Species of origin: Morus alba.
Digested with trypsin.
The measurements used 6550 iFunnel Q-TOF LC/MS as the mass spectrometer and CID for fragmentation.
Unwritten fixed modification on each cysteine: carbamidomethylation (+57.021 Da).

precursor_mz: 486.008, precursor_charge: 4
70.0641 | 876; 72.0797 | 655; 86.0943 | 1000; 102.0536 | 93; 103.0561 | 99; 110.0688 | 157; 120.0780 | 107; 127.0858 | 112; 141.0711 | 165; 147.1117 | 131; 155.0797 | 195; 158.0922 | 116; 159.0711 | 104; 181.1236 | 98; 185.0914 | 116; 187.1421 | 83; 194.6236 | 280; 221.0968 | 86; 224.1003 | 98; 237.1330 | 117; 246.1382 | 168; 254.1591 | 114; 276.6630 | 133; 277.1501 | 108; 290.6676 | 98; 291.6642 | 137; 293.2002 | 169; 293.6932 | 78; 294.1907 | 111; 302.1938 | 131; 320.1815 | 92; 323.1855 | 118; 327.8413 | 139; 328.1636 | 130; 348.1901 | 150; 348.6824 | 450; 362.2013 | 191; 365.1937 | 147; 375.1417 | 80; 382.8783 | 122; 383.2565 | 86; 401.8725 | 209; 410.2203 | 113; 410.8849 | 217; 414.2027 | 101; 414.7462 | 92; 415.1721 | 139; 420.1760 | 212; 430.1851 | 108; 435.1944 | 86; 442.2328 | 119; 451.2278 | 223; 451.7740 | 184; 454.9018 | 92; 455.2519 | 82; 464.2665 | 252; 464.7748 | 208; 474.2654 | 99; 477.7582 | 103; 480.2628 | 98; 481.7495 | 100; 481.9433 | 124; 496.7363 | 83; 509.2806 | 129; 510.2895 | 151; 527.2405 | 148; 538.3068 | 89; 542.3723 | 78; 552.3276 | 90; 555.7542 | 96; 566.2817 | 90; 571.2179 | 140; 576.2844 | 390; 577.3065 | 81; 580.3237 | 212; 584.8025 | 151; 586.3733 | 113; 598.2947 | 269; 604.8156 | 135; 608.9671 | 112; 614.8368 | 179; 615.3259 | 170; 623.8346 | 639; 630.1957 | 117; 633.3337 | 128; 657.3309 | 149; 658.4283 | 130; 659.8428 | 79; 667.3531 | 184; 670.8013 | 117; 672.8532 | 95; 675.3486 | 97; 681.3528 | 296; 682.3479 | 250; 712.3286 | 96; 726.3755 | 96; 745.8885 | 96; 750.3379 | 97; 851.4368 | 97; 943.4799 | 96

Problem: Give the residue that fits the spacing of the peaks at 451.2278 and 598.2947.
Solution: The observed gap, 147.0669, agrees with the residue mass of phenylalanine (F), 147.0684.

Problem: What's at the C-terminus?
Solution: R, arginine.

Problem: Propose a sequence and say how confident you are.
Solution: RPPTGAPLHYVGPFEFR 0.99

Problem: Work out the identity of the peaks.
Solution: 70.0641: immonium P | 72.0797: immonium V | 86.0943: immonium L/I | 102.0536: immonium E | 110.0688: immonium H | 120.0780: immonium F | 127.0858: internal GP-28 | 155.0797: internal GP | 158.0922: y1-17 | 237.1330: b2-17 | 246.1382: b5-18(2+) | 254.1591: b2 | 290.6676: b6(2+) | 451.2278: y3 | 455.2519: b9-18(2+) | 464.2665: b9(2+) | 481.7495: prec-17(4+) | 509.2806: b5 | 576.2844: y9(2+) | 580.3237: b6 | 598.2947: y4 | 614.8368: b12-18(2+) | 615.3259: b12-17(2+) | 623.8346: b12(2+) | 667.3531: internal PLHYVG | 681.3528: y11(2+) | 745.8885: b14(2+) | 851.4368: y7

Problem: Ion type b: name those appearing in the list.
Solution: b2, b5, b6, b9, b12 and b14.

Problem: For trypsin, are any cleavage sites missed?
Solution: None present.

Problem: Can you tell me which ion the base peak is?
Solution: The m/z 86.0943 peak is immonium L/I, meaning the immonium ion of leucine or isoleucine.